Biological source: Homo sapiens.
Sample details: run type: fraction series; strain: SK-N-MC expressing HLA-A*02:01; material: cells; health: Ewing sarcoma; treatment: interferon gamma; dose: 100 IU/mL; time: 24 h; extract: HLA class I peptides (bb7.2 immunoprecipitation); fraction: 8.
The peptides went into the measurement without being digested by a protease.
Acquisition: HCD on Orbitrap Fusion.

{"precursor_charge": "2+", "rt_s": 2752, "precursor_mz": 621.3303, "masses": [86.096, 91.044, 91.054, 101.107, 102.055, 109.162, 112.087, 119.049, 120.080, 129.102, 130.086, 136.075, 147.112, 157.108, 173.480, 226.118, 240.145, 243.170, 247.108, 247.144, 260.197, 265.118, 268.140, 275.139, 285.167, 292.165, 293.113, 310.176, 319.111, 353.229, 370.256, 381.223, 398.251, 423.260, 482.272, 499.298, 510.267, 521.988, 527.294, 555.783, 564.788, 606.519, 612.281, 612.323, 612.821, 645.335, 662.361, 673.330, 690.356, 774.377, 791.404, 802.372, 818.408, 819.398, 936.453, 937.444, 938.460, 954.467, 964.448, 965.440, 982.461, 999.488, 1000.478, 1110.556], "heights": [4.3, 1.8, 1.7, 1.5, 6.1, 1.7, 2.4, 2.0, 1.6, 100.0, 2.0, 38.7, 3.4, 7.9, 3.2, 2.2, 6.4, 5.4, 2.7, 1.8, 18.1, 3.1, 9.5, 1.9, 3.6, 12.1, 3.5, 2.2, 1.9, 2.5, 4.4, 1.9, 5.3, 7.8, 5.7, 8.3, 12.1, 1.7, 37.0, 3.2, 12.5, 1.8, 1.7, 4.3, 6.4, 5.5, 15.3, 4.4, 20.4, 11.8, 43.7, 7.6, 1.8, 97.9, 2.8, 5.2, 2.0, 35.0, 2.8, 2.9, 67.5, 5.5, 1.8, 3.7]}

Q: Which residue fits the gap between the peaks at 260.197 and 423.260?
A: A difference of 163.063 is observed; it matches tyrosine (Y), residue mass 163.063.

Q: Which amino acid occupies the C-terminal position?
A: Leucine or isoleucine, written L/I.

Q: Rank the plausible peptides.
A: RQIEYEYKL
Reliability: 0.99
Close rivals: none close

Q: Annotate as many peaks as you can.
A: 86.096 -> imm(L/I) | 101.107 -> imm(K) | 102.055 -> imm(E) | 112.087 -> imm(R-NH3) | 136.075 -> imm(Y) | 243.170 -> y2-NH3 | 260.197 -> y2 | 265.118 -> internal-EY-CO | 268.140 -> b2-NH3 | 285.167 -> b2 | 292.165 -> internal-YK | 293.113 -> internal-EY | 370.256 -> a3 | 381.223 -> b3-NH3 | 398.251 -> b3 | 423.260 -> y3 | 499.298 -> a4 | 510.267 -> b4-NH3 | 527.294 -> b4 | 555.783 -> b8++ | 612.323 -> p-H2O++ | 612.821 -> p-NH3++ | 662.361 -> a5 | 673.330 -> b5-NH3 | 690.356 -> b5 | 791.404 -> a6 | 802.372 -> b6-NH3 | 819.398 -> b6 | 954.467 -> a7 | 964.448 -> b7-H2O | 965.440 -> b7-NH3 | 982.461 -> b7 | 1110.556 -> b8

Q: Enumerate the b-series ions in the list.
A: b2, b3, b4, b5, b6, b7 and b8.